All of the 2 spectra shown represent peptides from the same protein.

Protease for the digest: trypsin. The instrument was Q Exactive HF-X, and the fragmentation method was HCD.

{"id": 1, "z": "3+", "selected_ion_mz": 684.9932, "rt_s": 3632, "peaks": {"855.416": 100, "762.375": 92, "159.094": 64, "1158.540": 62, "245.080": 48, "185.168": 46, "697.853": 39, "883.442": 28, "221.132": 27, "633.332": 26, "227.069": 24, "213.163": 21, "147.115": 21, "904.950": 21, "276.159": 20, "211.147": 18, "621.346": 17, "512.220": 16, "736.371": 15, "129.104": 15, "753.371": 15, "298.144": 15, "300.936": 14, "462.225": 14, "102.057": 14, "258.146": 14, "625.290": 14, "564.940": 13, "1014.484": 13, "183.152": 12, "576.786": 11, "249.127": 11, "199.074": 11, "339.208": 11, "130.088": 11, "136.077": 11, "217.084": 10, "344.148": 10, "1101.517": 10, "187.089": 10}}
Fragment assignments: y1+ 147.115, y2+ 276.159, y4+ 462.225, y5+ 625.290, y9++ 576.786, y10++ 633.332, y11++ 697.853, y12++ 762.375, y13++ 855.416, y14++ 904.950, b2+ 245.080, b3+ 344.148, y1-H2O+ 129.104, y1-NH3+ 130.088, y2-H2O+ 258.146, y12-H2O++ 753.371, b2-H2O+ 227.069, b4-H2O+ 512.220, a1+ 102.057, a2+ 217.084, immonium Y 136.077, immonium W 159.094
What it could be:
1. EDVWEELREELYGEEK - confident
Probably mixed in: VLGSMFDGIEFR [z=2] - b2+ 213.163, y5+ 621.346, y6+ 736.371, y7+ 883.442, y8+ 1014.484, y9+ 1101.517, y10+ 1158.540

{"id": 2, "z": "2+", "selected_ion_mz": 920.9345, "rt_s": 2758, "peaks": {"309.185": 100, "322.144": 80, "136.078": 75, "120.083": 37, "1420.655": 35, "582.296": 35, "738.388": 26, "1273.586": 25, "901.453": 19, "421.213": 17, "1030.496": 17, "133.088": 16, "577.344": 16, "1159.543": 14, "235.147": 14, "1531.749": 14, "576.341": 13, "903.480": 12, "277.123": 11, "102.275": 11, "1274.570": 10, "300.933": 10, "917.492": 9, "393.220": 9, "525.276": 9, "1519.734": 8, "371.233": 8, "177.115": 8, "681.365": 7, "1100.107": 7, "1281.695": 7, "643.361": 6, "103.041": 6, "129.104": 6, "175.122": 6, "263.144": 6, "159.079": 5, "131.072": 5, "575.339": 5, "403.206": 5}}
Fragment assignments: y4+ 525.276, y5+ 582.296, y6+ 681.365, y7+ 738.388, y8+ 901.453, y9+ 1030.496, y10+ 1159.543, y11+ 1273.586, y12+ 1420.655, y13+ 1519.734, b2+ 159.079, b3+ 322.144, b4+ 421.213, y1-H2O+ 129.104, b4-H2O+ 403.206, a4+ 393.220, int(YV-CO) 235.147, int(YV) 263.144, immonium F 120.083, immonium Y 136.078
What it could be:
1. SAYVFNEEYGVGTNYK - confident

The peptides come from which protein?
ATP-dependent helicase/nuclease subunit A (addA, A0AAW8RAB4, Carnobacterium divergens).

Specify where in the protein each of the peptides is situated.
EDVWEELREELYGEEK (147-162), SAYVFNEEYGVGTNYK (843-858).

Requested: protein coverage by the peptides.
The coverage comes to 32 of 1264 residues, or 3%.